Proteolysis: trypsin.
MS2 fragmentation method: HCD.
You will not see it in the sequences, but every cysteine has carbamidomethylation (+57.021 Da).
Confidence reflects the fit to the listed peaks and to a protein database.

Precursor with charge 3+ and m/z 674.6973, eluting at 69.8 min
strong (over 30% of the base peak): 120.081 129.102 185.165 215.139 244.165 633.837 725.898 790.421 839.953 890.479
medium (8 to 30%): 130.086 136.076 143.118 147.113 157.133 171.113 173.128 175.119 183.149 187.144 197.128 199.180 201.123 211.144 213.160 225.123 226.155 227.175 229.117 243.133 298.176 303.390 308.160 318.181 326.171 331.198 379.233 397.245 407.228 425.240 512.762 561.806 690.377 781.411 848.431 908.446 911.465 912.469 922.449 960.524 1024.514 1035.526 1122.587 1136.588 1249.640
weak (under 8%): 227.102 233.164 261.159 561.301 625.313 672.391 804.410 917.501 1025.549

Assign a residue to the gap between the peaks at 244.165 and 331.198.
The match is serine (S): gap 87.033, residue mass 87.032.

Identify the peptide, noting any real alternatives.
ELTVEAIPRPEDLLDSPK, 99%

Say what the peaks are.
129.102 y1-H2O
130.086 y1-NH3
147.113 y1
173.128 internal-TV-CO
183.149 internal-IP-CO
199.180 internal-LL-CO
201.123 internal-TV
211.144 internal-IP
215.139 a2
225.123 b2-H2O
226.155 y2-H2O
227.102 internal-PE
227.175 internal-LL
229.117 internal-VE
243.133 b2
244.165 y2
326.171 b3-H2O
331.198 y3
425.240 b4-H2O
625.313 b6-H2O
633.837 y11++
672.391 y6
690.377 y12++
725.898 y13++
781.411 y14-H2O++
790.421 y14++
839.953 y15++
890.479 y16++
1249.640 y11-NH3

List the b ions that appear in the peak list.
b2.

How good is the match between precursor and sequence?
m/z (calc) = 674.6966; error = +1.0 ppm.

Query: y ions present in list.
y1, y2, y3, y6, y11, y12, y13, y14, y15 and y16.

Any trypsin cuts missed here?
No, none.